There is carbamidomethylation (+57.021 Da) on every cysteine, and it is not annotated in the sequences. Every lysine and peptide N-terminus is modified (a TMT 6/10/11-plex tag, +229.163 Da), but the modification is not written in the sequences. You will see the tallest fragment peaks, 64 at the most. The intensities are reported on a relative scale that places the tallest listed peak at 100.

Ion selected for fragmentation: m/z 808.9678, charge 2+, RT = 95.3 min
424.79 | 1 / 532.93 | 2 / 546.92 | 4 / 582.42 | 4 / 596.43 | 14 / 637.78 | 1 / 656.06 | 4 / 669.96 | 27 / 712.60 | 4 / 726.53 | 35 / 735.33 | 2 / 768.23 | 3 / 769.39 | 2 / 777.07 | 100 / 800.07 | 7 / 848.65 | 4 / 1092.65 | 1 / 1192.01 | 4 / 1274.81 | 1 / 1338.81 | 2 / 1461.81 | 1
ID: FNKPFVFLM(+15.99) - 99%
Mods: oxidation on M9; Formula: C74[13C]8H123N13[15N]2O16S; Monoisotopic mass: 1615.9202 Da; Mass error: +0.5 ppm; Share of listed intensity explained: 42%; Protein: Alpha-1-antitrypsin (SERPINA1, P01009); Protein positions: 390-398; Taxon: Homo sapiens; Measured neutral mass: 1615.921 Da; Peptide ends: one end was not made by the enzyme
Fragment annotation:
424.79 | 1 <unknown> / 532.93 | 2 <unknown> / 546.92 | 4 <b5²⁺> / 582.42 | 4 <unknown> / 596.43 | 14 <b6²⁺> / 637.78 | 1 <unknown> / 656.06 | 4 <unknown> / 669.96 | 27 <b7²⁺> / 712.60 | 4 <unknown> / 726.53 | 35 <b8²⁺> / 735.33 | 2 <unknown> / 768.23 | 3 <unknown> / 769.39 | 2 <unknown> / 777.07 | 100 <unknown> / 800.07 | 7 <parent-H2O²⁺> / 848.65 | 4 <b3> / 1092.65 | 1 <b5> / 1192.01 | 4 <unknown> / 1274.81 | 1 <unknown> / 1338.81 | 2 <b7> / 1461.81 | 1 <unknown>

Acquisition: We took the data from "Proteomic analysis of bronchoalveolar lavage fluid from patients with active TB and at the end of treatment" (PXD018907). Sample species: Homo sapiens. Recorded for this sample: material: bronchoalveolar lavage fluid supernatant; mixed groups: active TB pretreatment and end of treatment in one TMT set; extract: albumin and IgG depleted, C18 StageTip fractionated peptides; fraction: fraction 9. The sample was digested using trypsin. Precursors were fragmented using CID; instrument: Orbitrap Fusion Lumos. Fragments were measured at unit resolution, so match them within 0.5 m/z.